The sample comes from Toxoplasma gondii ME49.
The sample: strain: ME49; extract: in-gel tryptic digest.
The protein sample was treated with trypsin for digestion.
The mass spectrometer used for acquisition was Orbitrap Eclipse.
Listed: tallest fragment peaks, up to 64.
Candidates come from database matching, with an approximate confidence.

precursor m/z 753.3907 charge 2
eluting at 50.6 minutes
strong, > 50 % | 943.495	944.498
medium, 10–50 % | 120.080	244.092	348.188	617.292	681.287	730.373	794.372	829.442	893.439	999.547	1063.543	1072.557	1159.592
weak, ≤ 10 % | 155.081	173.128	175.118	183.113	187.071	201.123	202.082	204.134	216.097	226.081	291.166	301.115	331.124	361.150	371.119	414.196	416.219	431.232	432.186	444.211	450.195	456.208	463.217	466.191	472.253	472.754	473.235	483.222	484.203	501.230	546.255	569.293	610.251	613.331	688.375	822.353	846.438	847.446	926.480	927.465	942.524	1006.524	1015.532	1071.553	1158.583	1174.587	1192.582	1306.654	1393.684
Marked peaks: 120.080 [imm. F], 173.128 [a_2], 175.118 [y_1], 183.113 [b_2-H2O], 201.123 [b_2], 216.097 [internal-SGA], 348.188 [b_3], 414.196 [internal-PGTAS], 431.232 [y_4], 472.253 [y_10++], 472.754 [y_10++ 13C], 688.375 [y_7], 846.438 [y_9], 926.480 [y_10-NH3], 943.495 [y_10], 1071.553 [y_12], 1158.583 [y_13]
Best match: ISFSGAPGTASVAGQR (0.99)
Mass error: +2.3 ppm
Matched intensity: 25%
Bonds covered: 8 of 15
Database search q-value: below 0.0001
From protein: Myb family DNA-binding domain-containing protein (TGME49_275480, S8GDA5)
Protein positions: 421-436
Taxon: Toxoplasma gondii
Measured neutral mass: 1504.767 Da
Probable co-eluting peptide: LSNEGLVLAM[Oxidation]DGSGK (2+), giving 204.134 [y_2], 291.166 [y_3], 444.211 [b_4], 463.217 [y_5], 501.230 [b_5], 610.251 [y_6], 681.287 [y_7], 794.372 [y_8], 893.439 [y_9], 1006.524 [y_10], 1063.543 [y_11], 1192.582 [y_12]